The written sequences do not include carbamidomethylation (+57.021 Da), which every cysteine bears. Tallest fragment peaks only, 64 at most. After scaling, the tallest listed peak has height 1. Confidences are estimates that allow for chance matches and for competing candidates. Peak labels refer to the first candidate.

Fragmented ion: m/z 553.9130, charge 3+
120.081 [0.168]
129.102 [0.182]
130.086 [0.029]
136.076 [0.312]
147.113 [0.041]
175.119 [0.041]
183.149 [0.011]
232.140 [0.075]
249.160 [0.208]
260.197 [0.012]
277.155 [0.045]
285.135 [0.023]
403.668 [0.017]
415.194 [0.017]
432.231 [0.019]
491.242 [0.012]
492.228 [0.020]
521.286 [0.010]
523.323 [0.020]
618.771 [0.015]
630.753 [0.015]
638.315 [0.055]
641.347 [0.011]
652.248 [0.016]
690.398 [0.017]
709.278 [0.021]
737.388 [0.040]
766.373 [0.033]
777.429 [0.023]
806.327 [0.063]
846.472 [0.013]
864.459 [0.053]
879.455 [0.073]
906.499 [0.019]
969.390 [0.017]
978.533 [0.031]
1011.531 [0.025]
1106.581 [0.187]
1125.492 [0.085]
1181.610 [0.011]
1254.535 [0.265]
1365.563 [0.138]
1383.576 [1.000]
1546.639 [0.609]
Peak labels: 175.119 y1; 232.140 y2; 492.228 y4; 652.248 y5; 709.278 y6; 806.327 y7; 403.668 y7++; 969.390 y8; 1125.492 y9; 1254.535 y10; 1383.576 y11; 1546.639 y12; 277.155 b2; 618.771 y10-H2O++; 1365.563 y11-H2O; 249.160 a2; 415.194 internal EER; 136.076 imm. Y
Top hit: LYEERYPGCMEGR (near certain, 99%)
Modifications: only the fixed ones
Molecular formula: C70H106N20O23S2
Calculated monoisotopic mass: 1658.7181 Da
Error: -0.6 ppm
Share of listed intensity explained: 72%
Measured neutral mass: 1658.717 Da
Residues whose order the peaks leave open: M10-E11

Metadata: Material from Nematostella vectensis was analysed. Proteolysis: trypsin. For these measurements the instrument was Q Exactive. Fragments with a clear isotope pattern were recalculated as singly charged ions.